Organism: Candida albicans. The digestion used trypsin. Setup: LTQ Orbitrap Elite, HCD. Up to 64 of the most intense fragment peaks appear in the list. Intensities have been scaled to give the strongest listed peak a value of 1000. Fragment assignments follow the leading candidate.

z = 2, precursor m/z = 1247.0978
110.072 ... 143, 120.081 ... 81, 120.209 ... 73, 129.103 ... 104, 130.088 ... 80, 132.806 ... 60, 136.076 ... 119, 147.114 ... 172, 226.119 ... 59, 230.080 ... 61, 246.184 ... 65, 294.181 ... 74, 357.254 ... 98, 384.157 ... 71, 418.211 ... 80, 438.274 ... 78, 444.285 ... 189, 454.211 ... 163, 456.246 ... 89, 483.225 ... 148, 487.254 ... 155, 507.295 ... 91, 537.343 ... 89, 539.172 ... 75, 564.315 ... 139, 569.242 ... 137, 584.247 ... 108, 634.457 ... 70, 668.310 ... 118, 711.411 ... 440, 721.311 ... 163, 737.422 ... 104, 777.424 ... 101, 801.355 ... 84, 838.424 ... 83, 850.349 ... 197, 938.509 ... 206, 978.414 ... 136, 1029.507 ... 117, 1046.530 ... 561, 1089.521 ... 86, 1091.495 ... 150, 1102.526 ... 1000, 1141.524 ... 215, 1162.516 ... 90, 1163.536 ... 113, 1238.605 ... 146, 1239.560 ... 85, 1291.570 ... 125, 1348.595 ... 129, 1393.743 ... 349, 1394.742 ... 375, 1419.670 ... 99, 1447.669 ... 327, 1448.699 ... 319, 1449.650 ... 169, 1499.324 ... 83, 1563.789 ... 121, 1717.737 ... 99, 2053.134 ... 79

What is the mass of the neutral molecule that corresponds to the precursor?
The neutral mass is 2492.181 Da, from (m/z − 1.00728) × 2.

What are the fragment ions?
y10 = 1046.530, b13 = 1447.669, b7 = 850.349, y1 = 147.114, b6 = 721.311, b9 = 1091.495, p-NH3 2+ = 1238.605, immonium H = 110.072, y5 = 564.315, b8 = 978.414, b12 = 1348.595, b11 = 1291.570, y10-NH3 = 1029.507, b5 = 584.247, y1-H2O = 129.103, y7 = 777.424, a13 = 1419.670, y4 = 507.295, b10 = 1162.516, y20 2+ = 1089.521, immonium F = 120.081, int(NVGF) = 418.211, y1-NH3 = 130.088, y2 = 246.184

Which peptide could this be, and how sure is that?
SVEMHHEQLAEGVPGDNVGFNVK [99%]

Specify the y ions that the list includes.
y1, y2, y4, y5, y7, y10 and y20.

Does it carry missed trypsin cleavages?
None.

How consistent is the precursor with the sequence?
Error in ppm: +2.3 (calculated m/z 1247.0950).